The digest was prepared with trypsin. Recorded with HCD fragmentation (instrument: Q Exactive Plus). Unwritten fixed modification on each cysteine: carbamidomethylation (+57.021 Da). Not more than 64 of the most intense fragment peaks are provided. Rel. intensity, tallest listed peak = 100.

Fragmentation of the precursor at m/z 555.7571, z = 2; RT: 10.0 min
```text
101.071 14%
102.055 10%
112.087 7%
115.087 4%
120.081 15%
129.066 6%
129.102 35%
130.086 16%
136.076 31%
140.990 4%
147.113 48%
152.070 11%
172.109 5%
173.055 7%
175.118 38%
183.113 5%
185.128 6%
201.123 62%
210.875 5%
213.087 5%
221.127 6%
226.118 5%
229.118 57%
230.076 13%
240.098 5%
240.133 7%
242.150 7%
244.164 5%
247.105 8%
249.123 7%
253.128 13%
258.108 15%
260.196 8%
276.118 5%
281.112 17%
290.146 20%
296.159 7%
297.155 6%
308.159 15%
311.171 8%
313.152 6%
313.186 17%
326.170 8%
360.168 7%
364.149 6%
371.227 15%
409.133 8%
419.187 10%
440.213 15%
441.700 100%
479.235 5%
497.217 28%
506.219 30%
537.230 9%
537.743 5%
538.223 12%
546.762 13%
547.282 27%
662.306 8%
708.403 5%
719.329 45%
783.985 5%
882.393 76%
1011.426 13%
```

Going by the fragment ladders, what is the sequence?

Converting the precursor at m/z 555.7571 (2+) to neutral mass gives 1109.500 Da.

We read the y series from the C-terminus, starting from water plus a proton (19.018):
y1 175.118: +156.100 = R
y2 290.146: +115.028 = D
y3 419.187: +129.041 = E
y4 547.282: +128.095 = K
y5 662.306: +115.024 = D
y6 719.329: +57.023 = G
y7 882.393: +163.064 = Y
y8 1011.426: +129.033 = E
Going from the last y ion to the whole peptide (MH+): 99.08 = V

The matched peptide reads VEYGDKEDR and has a calculated mass of 1109.499 Da.

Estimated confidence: confident
Assignments: 175.118 is y1, 290.146 is y2, 419.187 is y3, 547.282 is y4, 662.306 is y5, 719.329 is y6, 360.168 is y6^2, 882.393 is y7, 441.700 is y7^2, 1011.426 is y8, 506.219 is y8^2, 229.118 is b2, 497.217 is y8-H2O^2, 201.123 is a2, 173.055 is int(GD), 102.055 is imm E, 112.087 is imm R-NH3, 136.076 is imm Y